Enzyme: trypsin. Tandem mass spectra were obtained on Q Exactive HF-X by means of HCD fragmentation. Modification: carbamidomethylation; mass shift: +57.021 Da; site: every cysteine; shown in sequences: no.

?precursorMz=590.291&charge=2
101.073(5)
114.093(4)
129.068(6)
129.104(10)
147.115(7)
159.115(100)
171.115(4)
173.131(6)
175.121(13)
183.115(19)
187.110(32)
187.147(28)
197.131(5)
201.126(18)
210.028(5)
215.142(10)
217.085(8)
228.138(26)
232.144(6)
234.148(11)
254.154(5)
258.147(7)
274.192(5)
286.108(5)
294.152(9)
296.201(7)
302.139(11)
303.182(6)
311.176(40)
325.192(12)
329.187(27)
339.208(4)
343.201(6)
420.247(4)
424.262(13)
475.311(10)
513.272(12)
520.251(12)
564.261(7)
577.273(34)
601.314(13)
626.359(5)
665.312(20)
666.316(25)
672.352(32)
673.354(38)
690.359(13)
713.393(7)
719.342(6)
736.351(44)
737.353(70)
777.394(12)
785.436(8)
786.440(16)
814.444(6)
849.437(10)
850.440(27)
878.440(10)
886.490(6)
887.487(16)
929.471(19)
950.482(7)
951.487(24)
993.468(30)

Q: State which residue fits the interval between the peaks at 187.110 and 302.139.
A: Taking the difference yields 115.029, in agreement with aspartate (D), residue mass 115.027.

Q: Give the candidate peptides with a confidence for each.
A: SVDTSLGPEM[Oxidation]K - high

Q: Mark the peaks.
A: 129.104 [y1-H2O]; 147.115 [y1]; 159.115 [a2]; 187.110 [b2]; 258.147 [int. SLG]; 294.152 [y2]; 302.139 [b3]; 513.272 [y5-CH4SO]; 520.251 [y4]; 577.273 [y5]; 626.359 [y6-CH4SO]; 672.352 [y6-H2O]; 690.359 [y6]; 713.393 [y7-CH4SO]; 777.394 [y7]; 814.444 [y8-CH4SO]; 878.440 [y8]; 929.471 [y9-CH4SO]; 993.468 [y9]
Probably mixed in: GAVTIATNM[Oxidation]AGR (2+), giving 129.068 [b2]; 175.121 [y1]; 228.138 [b3]; 232.144 [y2]; 303.182 [y3]; 329.187 [b4]; 564.261 [y5]; 665.312 [y6]; 736.351 [y7]; 849.437 [y8]; 950.482 [y9]